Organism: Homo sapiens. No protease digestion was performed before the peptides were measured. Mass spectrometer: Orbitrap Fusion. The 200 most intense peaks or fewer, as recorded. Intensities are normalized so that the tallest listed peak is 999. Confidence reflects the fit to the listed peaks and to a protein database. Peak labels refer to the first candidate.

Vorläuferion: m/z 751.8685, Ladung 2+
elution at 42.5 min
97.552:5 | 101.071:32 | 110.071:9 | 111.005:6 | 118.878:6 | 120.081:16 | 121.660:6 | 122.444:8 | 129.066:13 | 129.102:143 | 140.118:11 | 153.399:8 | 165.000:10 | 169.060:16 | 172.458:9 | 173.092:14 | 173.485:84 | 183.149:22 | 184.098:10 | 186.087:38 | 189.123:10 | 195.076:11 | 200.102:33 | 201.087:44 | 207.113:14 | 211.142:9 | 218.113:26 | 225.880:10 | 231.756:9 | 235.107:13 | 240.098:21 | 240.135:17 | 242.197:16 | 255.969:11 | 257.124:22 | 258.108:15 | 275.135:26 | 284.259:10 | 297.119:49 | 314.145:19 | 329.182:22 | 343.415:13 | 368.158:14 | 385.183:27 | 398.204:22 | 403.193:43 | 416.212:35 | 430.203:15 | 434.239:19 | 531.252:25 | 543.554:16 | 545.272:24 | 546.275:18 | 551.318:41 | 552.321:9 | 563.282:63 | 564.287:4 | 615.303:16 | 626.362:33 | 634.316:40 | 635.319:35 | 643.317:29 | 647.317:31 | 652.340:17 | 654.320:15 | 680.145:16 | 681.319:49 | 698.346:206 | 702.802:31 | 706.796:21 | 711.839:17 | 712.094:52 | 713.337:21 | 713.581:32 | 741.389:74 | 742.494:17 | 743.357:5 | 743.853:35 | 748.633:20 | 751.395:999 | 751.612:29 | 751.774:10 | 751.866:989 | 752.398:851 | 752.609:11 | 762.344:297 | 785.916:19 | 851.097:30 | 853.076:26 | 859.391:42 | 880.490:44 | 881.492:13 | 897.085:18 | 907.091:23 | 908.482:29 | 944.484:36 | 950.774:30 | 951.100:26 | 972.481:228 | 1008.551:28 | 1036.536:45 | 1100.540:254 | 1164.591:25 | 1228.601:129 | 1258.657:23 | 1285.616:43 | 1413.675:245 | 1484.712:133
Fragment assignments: y2 218.113 | y3 275.135 | y4 403.193 | y5 531.252 | y7 741.389 | b5 647.317 | b6 762.344 | b7 859.391 | b7²⁺ 430.203 | b8 972.481 | b9 1100.540 | b10 1228.601 | b11 1285.616 | b11²⁺ 643.317 | b12 1413.675 | y2-H2O 200.102 | y2-NH3 201.087 | y3-H2O 257.124 | y3-NH3 258.108 | y4-H2O 385.183 | b6-CH4SO 698.346 | b8-CH4SO 908.482 | b9-CH4SO 1036.536 | a2 242.197 | a8 944.484 | precursor-NH3²⁺ 743.357 | precursor²⁺ 751.866 | int. PL-CO 183.149 | int. QG 186.087 | int. PL 211.142 | int. QQG 314.145 | int. PLQQGQ 652.340 | immonium Q 101.071
Ranked matches:
  RIM(+15.99)ETDPLQQGQA, high
PTMs: oxidation on M3 | Theoretical neutral mass: 1501.7195 Da | Mass error: +2.0 ppm | Matched intensity: 46% | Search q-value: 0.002 | Source protein: Guanine nucleotide-binding protein-like 3-like protein (GNL3L, Q9NVN8) | Residues: 528-540 | Measured neutral mass: 1501.722 Da